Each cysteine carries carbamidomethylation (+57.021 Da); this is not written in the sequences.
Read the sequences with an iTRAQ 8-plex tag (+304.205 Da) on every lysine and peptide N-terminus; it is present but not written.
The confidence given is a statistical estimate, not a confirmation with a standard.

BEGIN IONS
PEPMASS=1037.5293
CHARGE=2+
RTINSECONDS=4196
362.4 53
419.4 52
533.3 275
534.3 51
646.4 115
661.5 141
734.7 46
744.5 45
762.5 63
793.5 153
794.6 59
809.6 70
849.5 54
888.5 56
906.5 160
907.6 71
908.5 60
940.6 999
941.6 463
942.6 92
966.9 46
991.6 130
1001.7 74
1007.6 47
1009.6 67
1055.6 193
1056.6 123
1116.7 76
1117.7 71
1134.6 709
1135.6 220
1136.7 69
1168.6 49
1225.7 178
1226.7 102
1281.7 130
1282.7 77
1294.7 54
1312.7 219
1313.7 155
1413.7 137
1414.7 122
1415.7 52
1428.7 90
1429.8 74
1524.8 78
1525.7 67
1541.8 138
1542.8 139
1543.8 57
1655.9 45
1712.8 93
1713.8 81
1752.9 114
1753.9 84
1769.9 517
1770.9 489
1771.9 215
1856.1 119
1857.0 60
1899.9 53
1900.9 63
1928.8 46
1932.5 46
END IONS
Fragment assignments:
y5	646.4
y6	793.5
y7	940.6
y8	1055.6
y9	1168.6
y10	1225.7
y11	1312.7
y12	1413.7
y14	1655.9
y15	1712.8
b1	362.4
b2	419.4
b4	661.5
b5	762.5
b6	849.5
b7	906.5
b9	1134.6
b10	1281.7
b11	1428.7
b15	1899.9
y11-H2O	1294.7
b5-H2O	744.5
b7-H2O	888.5
b8-H2O	1001.7
b9-H2O	1116.7
b14-H2O	1752.9
a8	991.6
y4 or b3	533.3
y13 or b12	1541.8
y6 13C	794.6
b7 13C	907.6
y7 13C	941.6
y8 13C	1056.6
b9 13C	1135.6
y10 13C	1226.7
b10 13C	1282.7
y11 13C	1313.7
y12 13C	1414.7
b11 13C	1429.8
y15 13C	1713.8
b15 13C	1900.9
Potential peptides:
* GGNQTSGIDFFITQER: firm, 99%
PTMs: only the fixed ones
Error: +0.3 ppm
Bonds covered: 11 of 15
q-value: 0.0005
From protein: Nonsense-mediated mRNA decay factor SMG9 (Smg9, Q5PQS6)
Neutral mass: 2073.044 Da
Order taken from the database: N3-Q4, I12-E15

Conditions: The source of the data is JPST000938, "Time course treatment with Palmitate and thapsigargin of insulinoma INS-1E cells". Species: Rattus rattus. The peptides result from digestion with trypsin. The fragmentation method was CID, and the measurements were made on LTQ Orbitrap Velos. Fragment m/z values are accurate only to about 0.5.